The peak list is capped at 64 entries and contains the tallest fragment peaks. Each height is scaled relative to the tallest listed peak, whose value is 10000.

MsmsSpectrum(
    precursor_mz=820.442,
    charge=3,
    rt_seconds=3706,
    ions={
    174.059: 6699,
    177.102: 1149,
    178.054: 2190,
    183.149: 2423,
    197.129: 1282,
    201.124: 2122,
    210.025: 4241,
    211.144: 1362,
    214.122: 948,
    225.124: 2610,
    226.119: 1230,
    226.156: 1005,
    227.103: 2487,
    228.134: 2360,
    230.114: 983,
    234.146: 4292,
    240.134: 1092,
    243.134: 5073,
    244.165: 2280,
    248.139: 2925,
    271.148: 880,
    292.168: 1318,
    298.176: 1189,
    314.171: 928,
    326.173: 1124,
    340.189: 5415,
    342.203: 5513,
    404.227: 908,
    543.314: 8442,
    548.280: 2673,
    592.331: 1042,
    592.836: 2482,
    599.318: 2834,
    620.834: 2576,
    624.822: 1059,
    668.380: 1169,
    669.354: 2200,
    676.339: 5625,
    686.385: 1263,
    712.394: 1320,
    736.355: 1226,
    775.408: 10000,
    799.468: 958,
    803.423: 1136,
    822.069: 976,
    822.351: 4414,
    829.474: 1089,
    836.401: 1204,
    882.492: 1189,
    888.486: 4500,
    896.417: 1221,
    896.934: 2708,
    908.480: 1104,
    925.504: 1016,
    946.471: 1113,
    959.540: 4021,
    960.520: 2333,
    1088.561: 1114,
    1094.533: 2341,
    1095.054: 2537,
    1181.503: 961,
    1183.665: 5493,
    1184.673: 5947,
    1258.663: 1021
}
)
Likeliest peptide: QTGKTAVIGSLSDIEAIVQGSAGTR 90%
Formula: C103H179N31O38; Calculated mass: 2458.3027 Da; Measured neutral mass: 2458.304 Da; Stretches of unproven order: Q1-T2, G3-V7, G9-D13, I14-A16, G20-S21, A22-R25
Assigned peaks: 775.41 = y(8), 676.34 = y(7), 888.49 = y(9), 548.28 = y(6), 620.83 = b(13)-H2O++, 669.35 = b(7)-NH3, 686.39 = b(7), 668.38 = b(7)-H2O, 592.33 = y(12)-H2O++, 1258.66 = b(13), 925.50 = b(10)-H2O, 230.11 = b(2), 799.47 = b(8), 314.17 = internal IEA, 404.23 = y(4)

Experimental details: Digestion: trypsin. Run on Q Exactive HF, fragmented with HCD.